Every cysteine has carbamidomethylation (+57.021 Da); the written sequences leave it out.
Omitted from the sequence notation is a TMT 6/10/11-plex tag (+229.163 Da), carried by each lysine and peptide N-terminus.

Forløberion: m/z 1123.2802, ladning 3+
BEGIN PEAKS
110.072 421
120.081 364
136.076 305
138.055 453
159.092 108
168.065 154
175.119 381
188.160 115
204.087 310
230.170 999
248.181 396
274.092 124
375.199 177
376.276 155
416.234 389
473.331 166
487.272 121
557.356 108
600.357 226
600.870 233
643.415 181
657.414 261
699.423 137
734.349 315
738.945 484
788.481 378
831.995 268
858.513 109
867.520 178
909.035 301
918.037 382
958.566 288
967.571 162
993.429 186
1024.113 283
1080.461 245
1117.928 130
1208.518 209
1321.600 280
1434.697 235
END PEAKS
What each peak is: 175.12 y1, 375.20 y3, 734.35 y6, 993.43 y9, 1080.46 y10, 1208.52 y11, 1321.60 y12, 1434.70 y13, 416.23 b2, 487.27 b3, 600.36 b4, 699.42 b5, 557.36 b7++, 600.87 b8++, 657.41 b9++, 738.95 b10++, 788.48 b11++, 832.00 b12++, 867.52 b13++, 918.04 b14++, 967.57 b15++, 1024.11 b16++, 858.51 b13-H2O++, 909.04 b14-H2O++, 958.57 b15-H2O++, 136.08 immonium Y, 230.17 tag ion
Interpretation: ADALVGKSIYVSATVILQSGSDMVEAER
P(correct): 99%
Monoisotopic mass: 3366.8111 Da; Precursor error: +2.3 ppm; Organism: Bos taurus; Precursor neutral mass: 3366.819 Da; Order taken from the database: A1-D2, G6-K7, G20-D22, M23-E25, A26-E27

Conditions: The sample is from Bos taurus. Conditions of this sample: material: serum. The protease used was trypsin. MS/MS acquired on Q Exactive.